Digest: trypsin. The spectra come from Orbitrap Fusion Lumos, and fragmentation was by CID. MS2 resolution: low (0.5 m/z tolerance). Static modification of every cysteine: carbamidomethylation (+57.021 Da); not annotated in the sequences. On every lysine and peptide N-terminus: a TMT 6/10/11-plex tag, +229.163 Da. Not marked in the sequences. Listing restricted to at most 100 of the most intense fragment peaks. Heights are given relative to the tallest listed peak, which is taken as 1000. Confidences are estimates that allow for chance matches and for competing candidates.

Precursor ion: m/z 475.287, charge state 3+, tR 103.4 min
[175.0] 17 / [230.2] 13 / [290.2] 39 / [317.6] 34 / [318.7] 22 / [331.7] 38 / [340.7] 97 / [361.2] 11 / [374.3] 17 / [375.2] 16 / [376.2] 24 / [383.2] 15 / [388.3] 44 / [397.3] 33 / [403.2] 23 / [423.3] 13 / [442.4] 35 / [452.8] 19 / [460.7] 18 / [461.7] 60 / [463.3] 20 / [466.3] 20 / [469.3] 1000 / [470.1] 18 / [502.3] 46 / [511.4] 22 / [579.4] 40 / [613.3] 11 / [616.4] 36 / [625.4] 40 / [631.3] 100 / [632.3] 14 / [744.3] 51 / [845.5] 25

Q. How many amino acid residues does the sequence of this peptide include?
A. It contains 10 residues.

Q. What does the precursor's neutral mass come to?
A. In daltons, 1422.839, from (m/z − 1.00728) × 3.

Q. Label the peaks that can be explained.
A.
y3 +LDR 403.2
y4 +V 502.3
y5 +E 631.3
y6 +L 744.3
y7 +T 845.5
b2 +VL 442.4
b3 +H 579.4
b4++ +T 340.7
b5++ +L 397.3
b6++ +E 461.7
b7++ +V 511.4
b9++ +LD 625.4
b5-H2O++ 388.3
b9-H2O++ 616.4
p-H2O+++ 469.3
y5 M+1 632.3

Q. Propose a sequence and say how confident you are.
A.
* VLHTLEVLDR - 99%

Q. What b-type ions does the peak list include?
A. b2, b3, b4, b5, b6, b7 and b9.

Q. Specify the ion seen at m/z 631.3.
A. The ion y5 gives the peak at m/z 631.3; it corresponds to the last 5 residues (EVLDR), charge 1+.

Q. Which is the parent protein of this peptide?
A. Mediator of RNA polymerase II transcription subunit 12-like protein (MED12L, Q86YW9), residues 459 to 468.

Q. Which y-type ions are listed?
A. y3, y4, y5, y6 and y7.